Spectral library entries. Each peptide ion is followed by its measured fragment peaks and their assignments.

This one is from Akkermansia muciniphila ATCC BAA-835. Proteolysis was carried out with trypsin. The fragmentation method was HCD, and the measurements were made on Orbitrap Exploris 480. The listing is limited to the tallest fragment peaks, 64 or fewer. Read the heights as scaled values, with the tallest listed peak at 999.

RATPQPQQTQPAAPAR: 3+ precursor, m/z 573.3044
101.071 70 Q immonium
115.086 106
129.102 95
147.112 61
175.118 50 y1
198.124 34 int PQ-CO
199.108 48 int TP
199.629 23
201.124 28
212.103 39 int QT-H2O
226.118 206 int PQ
230.113 43 int QT
240.135 26 int PAA
243.145 23 y5^2
248.161 28
277.655 45 b5^2
291.671 110 y6^2
326.179 76 b6^2
327.204 77
329.193 111 b3
337.150 23
340.161 25
343.210 67 y3
345.213 853
346.696 30
347.191 59 y7-NH3^2
354.176 98 int QPQ
390.211 33 b7^2
414.245 64 y4
420.188 23
437.213 57
443.271 39
454.241 74 b8^2
455.227 37 int PQQT
458.297 139
459.266 31
472.253 25
485.284 76 y5
495.759 66 b9-H2O^2
504.763 69 b9^2
526.311 111 a5
554.304 883 b5
556.300 90
559.791 24 b10-H2O^2
564.326 32
565.299 62
582.335 999 y6
582.806 42 y11^2
660.861 179
693.372 28 y7-NH3
710.394 119 y7
751.420 39 a7
773.413 35
779.415 164 b7
811.441 155 y8
879.484 24 a8
905.447 27
907.474 76 b8
922.475 38 y9-NH3
939.496 121 y9
990.516 27 b9-H2O
1008.517 47 b9
1136.578 56 b10
1164.617 26 y11
Reliability: 90%

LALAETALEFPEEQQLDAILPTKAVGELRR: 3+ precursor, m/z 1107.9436
129.102 70
136.076 59
157.134 113 a2
159.091 73
175.119 108 y1
185.128 310 b2
256.166 68 int ALA
298.213 219 b3
314.171 84 int LAE
369.251 107 b4
385.209 106 int ALAE
415.221 49 int LAET
452.287 50
468.245 72
470.299 62 a5
486.255 92
498.292 66 b5
539.281 51
557.294 93
563.839 243 y10^2
581.331 69 b6-H2O
599.355 79
620.380 86 y11^2
620.881 94 y11^2 iso1
652.368 95 b7-H2O
670.378 153 b7
712.440 121 y13^2
762.338 64
783.463 58 b8
799.423 50
840.369 55
875.425 97
912.507 65 b9
955.060 62
1019.076 47 y18^2
1027.415 48
1102.269 74 precursor-NH3^3
1124.108 57
1132.126 428 y20^2
1132.625 999 y20^2 iso1
1133.606 206
1197.674 46
1205.656 310 y21^2
1206.164 864 y21^2 iso1
1207.648 50
1261.667 101 b23^2
1268.543 61
1270.187 251 y22^2
1270.683 733 y22^2 iso1
1326.733 191 y23^2
1327.229 739
1362.258 128 y24^2
1362.749 516
1374.659 60
1412.780 131 y25^2
1413.273 595
1423.882 71 y13
1424.837 88
1468.786 98 y26-NH3^2
1477.294 68 y26^2
1477.793 385
1512.806 46 y27^2
1513.313 280
1569.847 58
Reliability: 99%

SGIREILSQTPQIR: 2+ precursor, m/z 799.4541
104.053 80
110.071 247
115.086 94
120.081 157
129.102 999
136.076 173
147.113 122
175.119 466 y1
226.118 160
292.165 82
414.244 111 b4
459.267 82
478.254 104
487.256 74
496.291 225 y4-NH3
513.314 189 y4
526.262 180 b5-NH3
543.290 117 b5
601.343 110
614.363 79 y5
639.342 88 b6-NH3
641.294 83
671.420 387
677.305 111
682.873 89
689.389 110
712.382 86
734.911 81
740.357 115
742.402 111
760.428 212
769.461 135 b7
771.429 105
777.444 608
778.351 128
781.411 119
782.492 154
784.453 146
789.915 119
790.447 489 precursor-H2O^2
790.945 526 precursor-NH3^2
791.437 173
794.402 76
795.403 87
829.453 306 y7
859.502 279
907.403 83
942.538 316 y8
956.511 94
958.571 152
973.505 86
984.546 144 b9
1008.442 246
1055.617 190 y9
1057.603 88 a10
1067.574 74 b10-H2O
1068.558 80 b10-NH3
1073.598 331
1085.592 324 b10
1184.663 233 y10
1201.677 134
1310.709 89 b12
1395.791 97 a13
1423.788 142 b13
Reliability: 99%